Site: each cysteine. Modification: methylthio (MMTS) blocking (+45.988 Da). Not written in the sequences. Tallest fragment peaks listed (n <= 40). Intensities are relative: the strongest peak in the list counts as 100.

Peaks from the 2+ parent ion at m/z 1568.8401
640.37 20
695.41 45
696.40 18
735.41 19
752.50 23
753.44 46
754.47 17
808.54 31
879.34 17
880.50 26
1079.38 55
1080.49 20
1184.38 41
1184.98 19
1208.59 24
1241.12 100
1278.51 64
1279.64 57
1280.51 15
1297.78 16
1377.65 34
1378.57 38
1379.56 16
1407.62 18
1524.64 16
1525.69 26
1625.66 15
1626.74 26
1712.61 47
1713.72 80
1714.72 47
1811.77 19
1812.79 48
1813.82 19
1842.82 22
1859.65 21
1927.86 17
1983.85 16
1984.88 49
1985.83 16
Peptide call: TNNTLILPANTGDVSTFVAQSLAIFNSLSK 90%
Mods: none; Calculated monoisotopic mass: 3135.6452 Da; Error: +6.5 ppm; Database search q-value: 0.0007; Protein: Band 7 domain-containing protein (BEMITA_LOCUS877, A0A9P0EXP3); Residues: 301-330
Peak annotations: y6 = 695.41; y7 +I = 808.54; y8 +A = 879.34; y10 +SL = 1079.38; y12 +AQ = 1278.51; y13 +V = 1377.65; y14 +F = 1524.64; y15 +T = 1625.66; y16 +S = 1712.61; y17 +V = 1811.77; y19 +GD = 1983.85; y23^2 = 1184.38; y24^2 +L = 1241.12; b6-NH3 = 640.37; b7-H2O = 752.50; b14-NH3 = 1407.62; y6 iso1 = 696.40; y10 iso1 = 1080.49; y12 iso1 = 1279.64

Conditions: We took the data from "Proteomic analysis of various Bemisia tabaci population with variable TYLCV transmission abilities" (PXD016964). The sample derives from Bemisia tabaci. Sample details: material: whole adult insects; medium: cotton seedlings. For digestion, trypsin was used. Acquired on LTQ Orbitrap Velos. The fragment scans are low resolution (about ±0.5 m/z).